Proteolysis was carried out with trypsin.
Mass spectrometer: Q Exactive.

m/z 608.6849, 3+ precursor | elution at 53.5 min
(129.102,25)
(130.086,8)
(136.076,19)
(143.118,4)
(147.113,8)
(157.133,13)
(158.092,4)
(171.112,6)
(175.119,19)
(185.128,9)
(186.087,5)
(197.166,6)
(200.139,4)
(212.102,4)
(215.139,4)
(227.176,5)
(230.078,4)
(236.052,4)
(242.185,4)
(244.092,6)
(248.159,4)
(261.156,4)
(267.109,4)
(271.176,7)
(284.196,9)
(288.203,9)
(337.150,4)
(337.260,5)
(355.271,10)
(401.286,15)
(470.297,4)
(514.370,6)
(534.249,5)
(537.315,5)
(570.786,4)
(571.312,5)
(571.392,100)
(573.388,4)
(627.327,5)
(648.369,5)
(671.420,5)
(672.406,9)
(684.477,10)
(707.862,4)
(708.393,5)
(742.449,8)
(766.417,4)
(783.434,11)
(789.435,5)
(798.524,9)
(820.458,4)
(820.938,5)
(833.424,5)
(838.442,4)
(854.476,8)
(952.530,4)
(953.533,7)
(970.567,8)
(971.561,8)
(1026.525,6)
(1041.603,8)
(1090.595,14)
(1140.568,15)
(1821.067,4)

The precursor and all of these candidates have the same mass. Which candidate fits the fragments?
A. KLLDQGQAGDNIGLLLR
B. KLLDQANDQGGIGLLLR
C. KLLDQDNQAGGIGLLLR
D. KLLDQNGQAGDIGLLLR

KLLDQGQAGDNIGLLLR, option A. Matched b and y fragment ions: 18 for A, 16 for B, 14 for C and 12 for D.

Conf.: confident
Peak assignments:
mz,ion
143.118,internal-IG-CO
158.092,y1-NH3
171.112,internal-IG
175.119,y1
186.087,internal-QG
227.176,internal-LL
230.078,internal-DN
242.185,b2
244.092,internal-DQ
271.176,y2-NH3
284.196,internal-IGL
288.203,y2
337.260,b3-H2O
355.271,b3
401.286,y3
470.297,b4
514.370,y4
570.786,b11^2
571.392,y5
627.327,b12^2
684.477,y6
766.417,b7-NH3
783.434,b7
798.524,y7
854.476,b8
953.533,y9-NH3
970.567,y9
1026.525,b10
1041.603,y10
1140.568,b11